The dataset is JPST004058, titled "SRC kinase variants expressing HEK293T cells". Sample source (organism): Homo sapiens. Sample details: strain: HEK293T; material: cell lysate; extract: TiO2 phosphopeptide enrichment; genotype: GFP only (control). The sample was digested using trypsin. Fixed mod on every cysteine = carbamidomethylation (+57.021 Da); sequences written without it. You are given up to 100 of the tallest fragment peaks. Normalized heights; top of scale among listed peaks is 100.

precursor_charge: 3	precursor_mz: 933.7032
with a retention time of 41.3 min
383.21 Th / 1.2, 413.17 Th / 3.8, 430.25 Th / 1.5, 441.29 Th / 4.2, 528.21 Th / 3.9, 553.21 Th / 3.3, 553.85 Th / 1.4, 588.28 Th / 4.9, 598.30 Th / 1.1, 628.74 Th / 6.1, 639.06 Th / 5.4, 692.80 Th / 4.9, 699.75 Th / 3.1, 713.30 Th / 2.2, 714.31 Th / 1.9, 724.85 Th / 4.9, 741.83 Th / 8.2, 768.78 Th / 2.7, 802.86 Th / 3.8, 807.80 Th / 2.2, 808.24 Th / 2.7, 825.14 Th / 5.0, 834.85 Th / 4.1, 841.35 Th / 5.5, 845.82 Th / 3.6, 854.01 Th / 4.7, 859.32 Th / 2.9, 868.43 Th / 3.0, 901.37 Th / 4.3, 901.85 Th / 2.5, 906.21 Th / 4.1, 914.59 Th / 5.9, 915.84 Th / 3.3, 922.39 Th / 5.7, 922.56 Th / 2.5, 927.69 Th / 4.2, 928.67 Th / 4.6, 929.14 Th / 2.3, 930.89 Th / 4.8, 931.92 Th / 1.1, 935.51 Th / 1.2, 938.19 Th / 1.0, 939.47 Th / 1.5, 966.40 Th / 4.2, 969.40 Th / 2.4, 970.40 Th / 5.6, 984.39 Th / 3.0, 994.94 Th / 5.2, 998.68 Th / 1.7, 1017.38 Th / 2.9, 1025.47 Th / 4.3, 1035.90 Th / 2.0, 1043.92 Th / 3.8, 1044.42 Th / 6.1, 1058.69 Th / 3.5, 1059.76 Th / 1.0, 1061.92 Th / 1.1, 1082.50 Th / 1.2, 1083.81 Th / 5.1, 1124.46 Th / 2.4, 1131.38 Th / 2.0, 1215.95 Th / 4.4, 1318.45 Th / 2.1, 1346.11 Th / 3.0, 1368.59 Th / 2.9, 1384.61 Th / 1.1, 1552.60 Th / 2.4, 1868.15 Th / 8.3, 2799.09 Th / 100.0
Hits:
1. ENKT(+79.97)PEGS(+79.97)QGEVDWLQQYDMER (prob. 90%)
Modifications: phosphorylation on T4 and phosphorylation on S8; Elemental formula: C111H169N31O48P2S; Calculated mass: 2798.0932 Da; Bonds covered: 7 of 21; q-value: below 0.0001; Protein match: Ubiquitin carboxyl-terminal hydrolase 37 (USP37, Q86T82); Stretches of unproven order: E1-T4, P5-Q9, G10-E11, V12-W14, Y18-R22
Assignments: 553.21 = b4; 699.75 = b12-H2O²⁺; 713.30 = y5; 741.83 = y11²⁺; 841.35 = y6; 859.32 = b14²⁺; 915.84 = b15²⁺; 927.69 = precursor-H2O³⁺; 930.89 = b16-H3PO4²⁺; 969.40 = y7; 994.94 = b17-H3PO4²⁺; 1043.92 = b17²⁺; 1044.42 = b17²⁺ isotope; 1082.50 = y8; 1131.38 = b9; 2799.09 = precursor